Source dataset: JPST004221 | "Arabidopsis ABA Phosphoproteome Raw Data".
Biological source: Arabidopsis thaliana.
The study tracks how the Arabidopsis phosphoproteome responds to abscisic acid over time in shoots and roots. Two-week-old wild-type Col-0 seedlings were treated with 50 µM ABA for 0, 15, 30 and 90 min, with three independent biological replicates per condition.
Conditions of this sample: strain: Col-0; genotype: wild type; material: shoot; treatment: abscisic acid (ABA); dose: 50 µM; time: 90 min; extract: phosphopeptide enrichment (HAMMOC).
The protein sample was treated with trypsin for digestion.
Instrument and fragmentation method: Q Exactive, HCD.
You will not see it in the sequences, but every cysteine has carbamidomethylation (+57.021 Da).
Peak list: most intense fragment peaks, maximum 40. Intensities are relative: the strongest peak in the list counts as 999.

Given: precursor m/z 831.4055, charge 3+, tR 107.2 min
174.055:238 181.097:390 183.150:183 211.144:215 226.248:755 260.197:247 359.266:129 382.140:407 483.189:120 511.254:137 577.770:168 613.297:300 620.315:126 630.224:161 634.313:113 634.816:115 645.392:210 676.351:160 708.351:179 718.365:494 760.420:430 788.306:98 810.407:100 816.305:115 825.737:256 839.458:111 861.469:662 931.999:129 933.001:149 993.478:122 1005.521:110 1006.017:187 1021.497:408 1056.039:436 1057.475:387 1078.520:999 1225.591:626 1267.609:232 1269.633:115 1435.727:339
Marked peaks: 260.197 (y2 +LK); 359.266 (y3 +V); 645.392 (y6 +SAQ); 760.420 (y7 +D); 861.469 (y8 +T); 1021.497 (y9 +C); 511.254 (y9++); 1078.520 (y10 +G); 1225.591 (y11 +F); 613.297 (y11++); 1435.727 (y13 +PL); 718.365 (y13++); 931.999 (y16++ +WKL); 1005.521 (y17++ +M[Oxidation]); 1056.039 (y18++ +T); 382.140 (b2 +YW[Dioxidation]); 483.189 (b3 +T); 630.224 (b4 +M[Oxidation]); 816.305 (b5 +W); 1057.475 (b7 +KL); 577.770 (b8++ +P); 1267.609 (b9 +L); 634.313 (b9++); 993.478 (b7-CH4SO); 788.306 (a5); 825.737 (prec-NH3+++); 183.150 (int LP-CO); 211.144 (int LP); 634.816 (b9++ isotope); 1006.017 (y17++ isotope)
Top hit: YW[Dioxidation]TM[Oxidation]WKLPLFGCTDSAQVLK
Certainty: 90%
Modifications: dioxidation on W2 and oxidation on M4
Calculated monoisotopic mass: 2491.1916 Da
Error: +1.2 ppm
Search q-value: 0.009
Observed mass: 2491.195 Da
Residues the ladder does not order: Y1-W2, K6-L7, S15-Q17, L19-K20